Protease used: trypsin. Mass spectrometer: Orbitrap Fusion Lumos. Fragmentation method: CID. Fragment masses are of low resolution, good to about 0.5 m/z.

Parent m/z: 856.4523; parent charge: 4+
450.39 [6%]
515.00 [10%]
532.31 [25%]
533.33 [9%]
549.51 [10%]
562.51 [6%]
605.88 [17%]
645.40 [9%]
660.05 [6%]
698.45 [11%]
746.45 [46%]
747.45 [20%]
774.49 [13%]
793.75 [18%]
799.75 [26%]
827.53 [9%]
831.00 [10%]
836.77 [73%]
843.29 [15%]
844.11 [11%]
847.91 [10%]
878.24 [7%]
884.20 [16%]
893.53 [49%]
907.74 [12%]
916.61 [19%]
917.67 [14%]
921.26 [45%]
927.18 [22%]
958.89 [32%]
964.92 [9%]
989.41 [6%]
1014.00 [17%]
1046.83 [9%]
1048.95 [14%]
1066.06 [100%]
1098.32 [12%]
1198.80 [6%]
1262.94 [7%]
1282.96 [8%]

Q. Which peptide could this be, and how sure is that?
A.
1. [+229.1629]-FAHTNVESLVK[+229.1629]EYDDNGEGITIFRPL (99%)

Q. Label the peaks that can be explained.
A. b6++ 450.39; b7++ 515.00; y4 532.31; y4 isotope 533.33; y5 645.40; b13+++ 660.05; y6 746.45; y6 isotope 747.45; b16+++ 774.49; b18+++ 836.77; b11++ 843.29; b20+++ 893.53; b12++ 907.74; y8 916.61; y8 isotope 917.67; b21+++ 927.18; b13++ 989.41; b14++ 1046.83; y16++ 1048.95; y17++ 1098.32; y20++ 1262.94; b19++ 1282.96

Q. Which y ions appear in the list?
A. y4, y5, y6, y8, y16, y17 and y20.